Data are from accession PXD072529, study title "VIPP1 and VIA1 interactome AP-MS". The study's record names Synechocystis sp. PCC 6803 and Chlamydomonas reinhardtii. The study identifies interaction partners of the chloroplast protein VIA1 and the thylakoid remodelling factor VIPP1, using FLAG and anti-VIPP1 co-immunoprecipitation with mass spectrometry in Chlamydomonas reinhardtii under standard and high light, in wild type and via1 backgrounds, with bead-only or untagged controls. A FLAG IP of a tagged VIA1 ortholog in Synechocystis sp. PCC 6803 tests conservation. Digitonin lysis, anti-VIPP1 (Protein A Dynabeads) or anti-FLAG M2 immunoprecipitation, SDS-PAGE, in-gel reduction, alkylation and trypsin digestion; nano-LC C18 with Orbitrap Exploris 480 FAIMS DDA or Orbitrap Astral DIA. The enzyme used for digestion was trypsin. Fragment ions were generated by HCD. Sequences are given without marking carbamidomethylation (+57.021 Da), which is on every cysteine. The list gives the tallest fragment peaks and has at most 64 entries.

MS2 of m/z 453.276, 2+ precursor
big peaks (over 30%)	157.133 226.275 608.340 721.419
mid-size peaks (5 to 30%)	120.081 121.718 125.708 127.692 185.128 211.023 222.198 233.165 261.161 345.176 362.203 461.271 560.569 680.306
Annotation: y(3) +NTK (362.203), y(4) +V (461.271), y(5) +F (608.340), y(6) +I (721.419), b(2) +AI (185.128), y(3)-NH3 (345.176), a(2) (157.133), internal-IF-CO (233.165), internal-IF (261.161), imm F (120.081)
Leading candidate: AIIFVNTK
Probability correct: 99%
Theoretical neutral mass: 904.5382 Da; Intensity explained: 65%; Source protein: RNA helicase (CHLRE_17g727700v5, A0A2K3CQR4); Neutral mass: 904.537 Da; Residues whose order the peaks leave open: A1-I2, N6-K8